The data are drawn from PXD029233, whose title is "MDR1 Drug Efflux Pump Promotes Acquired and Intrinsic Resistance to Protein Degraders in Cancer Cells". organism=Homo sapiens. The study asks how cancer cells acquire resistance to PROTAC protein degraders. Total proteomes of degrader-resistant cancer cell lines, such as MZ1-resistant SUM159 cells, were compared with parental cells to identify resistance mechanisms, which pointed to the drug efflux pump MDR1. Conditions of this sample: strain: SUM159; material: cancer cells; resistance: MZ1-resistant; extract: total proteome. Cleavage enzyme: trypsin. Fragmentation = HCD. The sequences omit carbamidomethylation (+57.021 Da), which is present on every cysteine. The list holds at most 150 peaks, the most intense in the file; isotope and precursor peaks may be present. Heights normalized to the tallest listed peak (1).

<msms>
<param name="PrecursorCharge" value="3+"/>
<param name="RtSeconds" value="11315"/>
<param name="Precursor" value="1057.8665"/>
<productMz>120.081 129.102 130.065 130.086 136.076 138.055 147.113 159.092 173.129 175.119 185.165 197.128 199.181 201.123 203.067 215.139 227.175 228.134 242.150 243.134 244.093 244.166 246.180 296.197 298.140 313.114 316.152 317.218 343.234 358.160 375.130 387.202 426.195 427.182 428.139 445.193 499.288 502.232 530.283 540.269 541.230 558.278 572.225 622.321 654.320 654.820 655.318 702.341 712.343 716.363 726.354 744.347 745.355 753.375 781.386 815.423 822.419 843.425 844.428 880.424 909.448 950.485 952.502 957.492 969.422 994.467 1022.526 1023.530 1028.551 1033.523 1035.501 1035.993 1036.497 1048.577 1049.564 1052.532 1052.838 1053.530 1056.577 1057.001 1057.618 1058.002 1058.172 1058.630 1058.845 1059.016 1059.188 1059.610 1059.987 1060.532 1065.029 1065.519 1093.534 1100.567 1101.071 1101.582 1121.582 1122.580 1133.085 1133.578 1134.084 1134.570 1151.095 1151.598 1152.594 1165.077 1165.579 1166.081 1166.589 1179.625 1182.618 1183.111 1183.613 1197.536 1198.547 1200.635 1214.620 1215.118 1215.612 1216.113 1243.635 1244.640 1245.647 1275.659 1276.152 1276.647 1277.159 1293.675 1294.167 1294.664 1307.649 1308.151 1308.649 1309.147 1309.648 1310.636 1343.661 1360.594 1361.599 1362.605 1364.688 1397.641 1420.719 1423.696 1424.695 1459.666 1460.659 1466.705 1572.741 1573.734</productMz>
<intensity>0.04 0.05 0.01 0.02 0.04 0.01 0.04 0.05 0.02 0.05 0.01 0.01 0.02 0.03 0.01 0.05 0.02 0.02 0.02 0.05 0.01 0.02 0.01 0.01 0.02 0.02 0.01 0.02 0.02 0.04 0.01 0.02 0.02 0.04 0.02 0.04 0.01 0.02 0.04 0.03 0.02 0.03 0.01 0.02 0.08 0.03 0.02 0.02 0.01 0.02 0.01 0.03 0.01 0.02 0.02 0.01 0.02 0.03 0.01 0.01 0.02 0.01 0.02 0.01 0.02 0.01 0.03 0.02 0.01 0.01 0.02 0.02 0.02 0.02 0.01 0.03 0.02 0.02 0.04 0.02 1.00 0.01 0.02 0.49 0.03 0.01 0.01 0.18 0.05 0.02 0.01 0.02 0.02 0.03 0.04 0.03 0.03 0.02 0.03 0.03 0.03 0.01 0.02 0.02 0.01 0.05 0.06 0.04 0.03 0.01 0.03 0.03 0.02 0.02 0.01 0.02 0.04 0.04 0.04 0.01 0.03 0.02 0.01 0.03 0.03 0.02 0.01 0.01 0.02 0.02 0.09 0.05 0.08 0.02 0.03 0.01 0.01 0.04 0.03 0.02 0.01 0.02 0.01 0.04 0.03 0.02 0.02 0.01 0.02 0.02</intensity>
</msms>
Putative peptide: LEDSLWVSLTDQHVQLPM(+15.99)AM(+15.99)TAENLAVK
Reliability: firm, 99%
Modifications: oxidation on M18 and oxidation on M20; Elemental formula: C138H223N35O46S2; Theoretical neutral mass: 3170.5628 Da; Precursor error: +4.7 ppm; Explained intensity: 31%; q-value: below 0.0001; Protein: 3-ketoacyl-CoA thiolase, mitochondrial (ACAA2, P42765); Protein positions: 144-171; Protein's organism: Homo sapiens; Measured neutral mass: 3170.578 Da
Peak identities: y1-18 (129.102) | y1-17 (130.086) | y1 (147.113) | immonium W (159.092) | a2 (215.139) | b2 (243.134) | y2 (246.180) | internal DSL-18 (298.140) | internal DSL (316.152) | y3 (317.218) | b3 (358.160) | internal SLW (387.202) | b4-18 (427.182) | b4 (445.193) | internal DSLW (502.232) | a5 (530.283) | b5-18 (540.269) | b5 (558.278) | y12-64(2+) (622.321) | y12(2+) (654.320) | y12(2+) M+1 (654.820) | y12(2+) M+2 (655.318) | y13-17(2+) (702.341) | a6 (716.363) | b6-18 (726.354) | b6 (744.347) | b6 M+1 (745.355) | y15-18(2+) (815.423) | b7 (843.425) | b7 M+1 (844.428) | y19(2+) (1065.029) | y21-64(2+) (1133.085) | y21-64(2+) M+1 (1133.578) | y21-64(2+) M+2 (1134.084) | y21(2+) (1165.077) | y21(2+) M+1 (1165.579) | y21(2+) M+2 (1166.081) | y21(2+) M+3 (1166.589) | y22-64(2+) (1182.618) | y22-64(2+) M+1 (1183.111) | y22-64(2+) M+2 (1183.613) | y22(2+) (1214.620) | y22(2+) M+1 (1215.118) | y22(2+) M+2 (1215.612) | y22(2+) M+3 (1216.113) | y12-64 (1243.635) | y12-64 M+1 (1244.640) | y12-64 M+2 (1245.647) | y12 (1307.649) | y12 M+1 (1308.649) | y12 M+2 (1309.648) | y13 (1420.719)